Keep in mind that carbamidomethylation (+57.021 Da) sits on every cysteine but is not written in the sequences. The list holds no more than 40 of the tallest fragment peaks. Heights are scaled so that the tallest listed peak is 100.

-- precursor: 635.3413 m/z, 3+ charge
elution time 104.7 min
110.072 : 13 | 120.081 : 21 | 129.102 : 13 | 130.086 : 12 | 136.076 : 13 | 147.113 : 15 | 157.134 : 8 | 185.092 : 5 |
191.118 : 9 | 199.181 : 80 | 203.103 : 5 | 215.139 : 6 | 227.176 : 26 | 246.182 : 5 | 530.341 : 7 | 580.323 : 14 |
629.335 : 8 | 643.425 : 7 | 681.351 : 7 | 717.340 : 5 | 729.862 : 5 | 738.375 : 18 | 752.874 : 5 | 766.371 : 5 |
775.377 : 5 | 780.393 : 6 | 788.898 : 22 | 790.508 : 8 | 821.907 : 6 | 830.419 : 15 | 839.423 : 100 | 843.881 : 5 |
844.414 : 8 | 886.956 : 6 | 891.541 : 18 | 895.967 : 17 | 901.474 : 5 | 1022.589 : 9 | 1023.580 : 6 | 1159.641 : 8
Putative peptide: LLTTNSDHMTFLQRVK (prob. 99%)
Modifications: none; Molecular formula: C83H138N24O25S; Monoisotopic mass: 1902.9986 Da; Precursor mass error: +1.8 ppm; Bonds covered: 12 of 15; Neutral mass: 1903.002 Da; Residues whose order the peaks leave open: S6-D7, T10-F11, Q13-R14
Ions assigned: 839.42 [y14(2+)], 199.18 [a2], 227.18 [b2], 788.90 [y13(2+)], 120.08 [immonium F], 891.54 [y7], 738.38 [y12(2+)], 895.97 [y15(2+)], 147.11 [y1], 830.42 [y14-H2O(2+)], 580.32 [y9(2+)], 110.07 [immonium H], 129.10 [y1-H2O], 130.09 [y1-NH3], 1022.59 [y8], 629.34 [p-H2O(3+)], 1159.64 [y9], 530.34 [y4], 681.35 [y11(2+)], 643.43 [y5], 886.96 [y15-H2O(2+)], 215.14 [int. LT], 780.39 [y13-NH3(2+)], 729.86 [y12-NH3(2+)], 203.10 [int. TT], 246.18 [y2], 185.09 [int. TT-H2O]

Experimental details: Sample organism: Homo sapiens. Conditions of this sample: method: Q Exactive, LC-MS/MS. Proteolysis: trypsin. Fragmentation was carried out by HCD.